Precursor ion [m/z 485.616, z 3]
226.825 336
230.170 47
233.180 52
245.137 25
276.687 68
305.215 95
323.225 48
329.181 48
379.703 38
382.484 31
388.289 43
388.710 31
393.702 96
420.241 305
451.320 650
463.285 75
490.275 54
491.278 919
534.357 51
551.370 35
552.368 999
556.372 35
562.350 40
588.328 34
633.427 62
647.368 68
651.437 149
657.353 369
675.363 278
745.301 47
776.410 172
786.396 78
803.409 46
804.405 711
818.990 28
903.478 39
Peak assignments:
mz,ion
451.320,y1
552.368,y2
276.687,y2++
651.437,y3
420.241,b1
491.278,b2
588.328,b3
675.363,b4
804.405,b5
903.478,b6
534.357,y2-H2O
633.427,y3-H2O
657.353,b4-H2O
786.396,b5-H2O
463.285,a2
647.368,a4
776.410,a5
305.215,cleaved tag
Sequences that fit:
1) (+304.21)-DAPSEVTK(+304.21), probability 0.99
PTMs: a TMTpro tag on the N-terminus and a TMTpro tag on K8
Formula: C51[13C]14H109N11[15N]4O21
Monoisotopic mass: 1453.8274 Da
Cleavages seen: 7 of 7
Precursor neutral mass: 1453.826 Da
Residues the ladder does not order: none

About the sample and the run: The digesting enzyme was trypsin. Run on Orbitrap Fusion Lumos.